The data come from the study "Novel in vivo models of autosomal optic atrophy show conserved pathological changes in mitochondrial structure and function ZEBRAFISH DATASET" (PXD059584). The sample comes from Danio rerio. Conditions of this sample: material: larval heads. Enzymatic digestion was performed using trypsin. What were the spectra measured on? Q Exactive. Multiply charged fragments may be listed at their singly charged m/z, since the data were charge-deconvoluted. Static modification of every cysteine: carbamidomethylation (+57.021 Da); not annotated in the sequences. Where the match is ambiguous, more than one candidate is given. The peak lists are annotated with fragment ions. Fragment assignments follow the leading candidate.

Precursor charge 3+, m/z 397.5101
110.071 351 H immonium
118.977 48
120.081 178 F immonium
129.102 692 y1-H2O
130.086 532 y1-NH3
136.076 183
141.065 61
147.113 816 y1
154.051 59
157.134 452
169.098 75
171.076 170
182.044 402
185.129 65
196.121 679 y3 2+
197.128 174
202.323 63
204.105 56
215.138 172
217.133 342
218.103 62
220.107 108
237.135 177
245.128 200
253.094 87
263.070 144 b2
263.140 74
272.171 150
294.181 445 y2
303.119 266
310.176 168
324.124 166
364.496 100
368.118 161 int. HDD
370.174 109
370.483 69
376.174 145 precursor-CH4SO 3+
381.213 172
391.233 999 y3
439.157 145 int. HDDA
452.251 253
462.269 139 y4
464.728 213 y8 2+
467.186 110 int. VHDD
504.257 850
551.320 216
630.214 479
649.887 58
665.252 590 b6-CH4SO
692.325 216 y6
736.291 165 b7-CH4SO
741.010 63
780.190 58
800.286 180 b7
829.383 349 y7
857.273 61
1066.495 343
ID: DM(ox)VHDDAPFK
Reliability: 99%
Mods: oxidation on M2
Elemental formula: C51H75N13O18S
Monoisotopic mass: 1189.5074 Da
Precursor error: +0.9 ppm
Share of listed intensity explained: 52%
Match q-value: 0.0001
Observed mass: 1189.508 Da
Residues whose order the peaks leave open: D1-M2